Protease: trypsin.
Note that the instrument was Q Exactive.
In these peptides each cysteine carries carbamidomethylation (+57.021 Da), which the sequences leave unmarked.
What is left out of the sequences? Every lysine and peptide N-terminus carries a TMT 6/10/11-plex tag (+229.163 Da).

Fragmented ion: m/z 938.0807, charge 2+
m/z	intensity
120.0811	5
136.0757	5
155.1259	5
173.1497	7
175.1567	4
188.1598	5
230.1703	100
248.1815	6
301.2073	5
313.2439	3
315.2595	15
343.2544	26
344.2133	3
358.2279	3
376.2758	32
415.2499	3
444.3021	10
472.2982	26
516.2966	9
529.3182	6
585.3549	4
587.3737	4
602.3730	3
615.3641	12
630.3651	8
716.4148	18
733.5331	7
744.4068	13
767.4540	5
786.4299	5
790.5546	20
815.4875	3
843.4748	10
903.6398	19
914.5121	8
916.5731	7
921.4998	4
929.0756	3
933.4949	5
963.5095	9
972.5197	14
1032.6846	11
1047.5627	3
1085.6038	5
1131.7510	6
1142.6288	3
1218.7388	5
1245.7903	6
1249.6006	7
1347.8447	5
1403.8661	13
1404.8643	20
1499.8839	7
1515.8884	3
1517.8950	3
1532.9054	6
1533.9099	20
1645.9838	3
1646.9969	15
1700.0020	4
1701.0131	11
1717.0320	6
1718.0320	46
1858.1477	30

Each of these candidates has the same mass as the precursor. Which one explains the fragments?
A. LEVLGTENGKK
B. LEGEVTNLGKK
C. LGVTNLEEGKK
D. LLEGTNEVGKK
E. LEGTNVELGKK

Option: E; peptide: LEGTNVELGKK. Count of matched b and y ions: 10 for A, 13 for B, 8 for C, 8 for D and 19 for E.

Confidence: 0.99
Fragment matches: whole tag (230.1703), a1 (315.2595), b1 (343.2544), y1 (376.2758), a2 (444.3021), b2 (472.2982), b3 (529.3182), a4 (602.3730), b4 (630.3651), a5 (716.4148), y2 (733.5331), b5 (744.4068), y3 (790.5546), a6 (815.4875), b6 (843.4748), y4 (903.6398), prec-H2O 2+ (929.0756), b7 (972.5197), y5 (1032.6846), b8 (1085.6038), y6 (1131.7510), b9 (1142.6288), y7 (1245.7903), y9 (1403.8661), y9 isotope (1404.8643), b10 (1499.8839), y10-NH3 (1515.8884), y10 (1532.9054)